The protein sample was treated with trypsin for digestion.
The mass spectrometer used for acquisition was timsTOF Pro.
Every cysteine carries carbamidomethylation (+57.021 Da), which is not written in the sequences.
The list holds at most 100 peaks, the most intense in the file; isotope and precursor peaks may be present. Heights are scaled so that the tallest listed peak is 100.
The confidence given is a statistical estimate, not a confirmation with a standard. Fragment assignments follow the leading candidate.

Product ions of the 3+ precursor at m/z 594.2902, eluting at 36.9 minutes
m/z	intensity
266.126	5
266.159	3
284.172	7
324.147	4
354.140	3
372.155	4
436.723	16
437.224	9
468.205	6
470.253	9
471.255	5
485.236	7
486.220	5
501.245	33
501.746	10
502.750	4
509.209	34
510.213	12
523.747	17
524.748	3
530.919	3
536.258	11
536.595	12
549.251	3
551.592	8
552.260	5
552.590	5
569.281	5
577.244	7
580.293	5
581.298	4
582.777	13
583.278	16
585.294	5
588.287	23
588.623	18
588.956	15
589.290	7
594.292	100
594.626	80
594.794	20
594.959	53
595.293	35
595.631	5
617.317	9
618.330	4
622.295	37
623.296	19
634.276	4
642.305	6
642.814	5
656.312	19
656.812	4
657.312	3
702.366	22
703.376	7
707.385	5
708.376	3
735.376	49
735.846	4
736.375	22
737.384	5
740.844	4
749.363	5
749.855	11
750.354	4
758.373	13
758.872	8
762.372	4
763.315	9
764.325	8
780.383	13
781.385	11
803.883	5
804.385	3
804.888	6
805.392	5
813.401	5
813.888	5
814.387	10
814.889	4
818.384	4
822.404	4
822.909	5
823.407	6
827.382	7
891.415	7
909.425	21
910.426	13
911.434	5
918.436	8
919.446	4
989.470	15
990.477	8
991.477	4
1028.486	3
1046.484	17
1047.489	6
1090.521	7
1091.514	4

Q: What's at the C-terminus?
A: K (lysine).

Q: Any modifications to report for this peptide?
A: No.

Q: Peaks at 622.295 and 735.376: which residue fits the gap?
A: Peak-to-peak difference 113.081; matches leucine or isoleucine (L/I), residue mass 113.084.

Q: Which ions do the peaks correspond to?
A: 284.172 y(2); 470.253 y(3); 617.317 y(4); 780.383 y(5); 909.425 y(6); 1046.484 y(7); 523.747 y(7)^2+; 580.293 y(8)^2+; 758.373 y(11)^2+; 822.404 y(12)^2+; 266.126 b(2); 509.209 b(4); 622.295 b(5); 735.376 b(6); 436.723 b(7)^2+; 501.245 b(8)^2+; 582.777 b(9)^2+; 656.312 b(10)^2+; 891.415 y(6)-H2O; 1028.486 y(7)-H2O; 749.855 y(11)-NH3^2+; 813.401 y(12)-H2O^2+; 813.888 y(12)-NH3^2+; 740.844 b(11)-NH3^2+; 707.385 a(6); 588.287 p-H2O^3+; 594.292 p^3+; 324.147 internal WH; 354.140 internal QNE-H2O; 372.155 internal QNE; 485.236 internal QNEI; 577.244 internal HEYF; 634.276 internal YFWH; 437.224 b(7)^2+ iso1; 471.255 y(3) iso1; 501.746 b(8)^2+ iso1; 510.213 b(4) iso1; 583.278 b(9)^2+ iso1; 588.623 p-H2O^3+ iso1; 588.956 p-H2O^3+ iso2; 589.290 p-H2O^3+ iso3; 594.626 p^3+ iso1; 594.959 p^3+ iso2; 595.293 p^3+ iso3; 623.296 b(5) iso1; 656.812 b(10)^2+ iso1; 657.312 b(10)^2+ iso2; 736.375 b(6) iso1; 737.384 b(6) iso2; 750.354 y(11)-NH3^2+ iso1; 758.872 y(11)^2+ iso1; 781.385 y(5) iso1; 822.909 y(12)^2+ iso1; 823.407 y(12)^2+ iso2; 910.426 y(6) iso1; 911.434 y(6) iso2; 1047.489 y(7) iso1

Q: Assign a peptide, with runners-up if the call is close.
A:
1. HQNEIIHEYFWHK, probability 0.99